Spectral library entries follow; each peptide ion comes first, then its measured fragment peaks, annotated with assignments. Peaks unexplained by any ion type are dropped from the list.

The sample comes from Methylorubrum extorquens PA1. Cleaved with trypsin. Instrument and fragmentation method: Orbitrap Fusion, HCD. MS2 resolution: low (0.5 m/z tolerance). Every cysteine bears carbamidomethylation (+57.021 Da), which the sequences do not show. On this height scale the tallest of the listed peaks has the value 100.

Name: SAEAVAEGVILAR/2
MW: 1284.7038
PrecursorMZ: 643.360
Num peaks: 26
131.14 17 a2
159.07 32 b2
175.16 8 y1
246.07 8 y2
270.07 4 b3-18
288.13 37 b3
341.11 12 b4-18
359.12 57 b4
360.04 5 b4 iso1
430.23 19 a5
440.14 11 b5-18
458.23 10 b5
472.34 15 y4
511.19 6 b6-18
571.39 8 y5
628.49 55 y6
629.43 13 y6 iso1
634.60 27 p-18(2+)
757.58 38 y7
758.46 8 y7 iso1
828.61 100 y8
829.56 30 y8 iso1
927.71 28 y9
928.68 8 y9 iso1
998.59 11 y10
999.63 6 y10 iso1
Assignment confidence: 99%

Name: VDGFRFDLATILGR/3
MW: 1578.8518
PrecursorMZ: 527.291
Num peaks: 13
120.17 9 Imm-F
175.09 18 y1
187.18 22 a2
215.14 29 b2
232.17 15 y2
345.09 58 y3
458.29 29 y4
503.20 17 y9(2+)
559.42 38 y5
683.57 100 y12(2+)
732.12 14 y13-18(2+)
740.98 86 y13(2+)
1005.48 8 y9
Assignment confidence: 99%

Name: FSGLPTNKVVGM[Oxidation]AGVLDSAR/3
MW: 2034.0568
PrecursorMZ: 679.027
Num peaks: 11
120.18 35 Imm-F
235.09 38 b2
292.01 87 b3
377.26 100 a4
430.21 27 y4-18
544.59 55 y16(3+)
561.16 26 y5
717.49 69 y7 or b7
788.53 41 y8
816.06 92 y16(2+)
1091.65 39 y11
Assignment confidence: 99%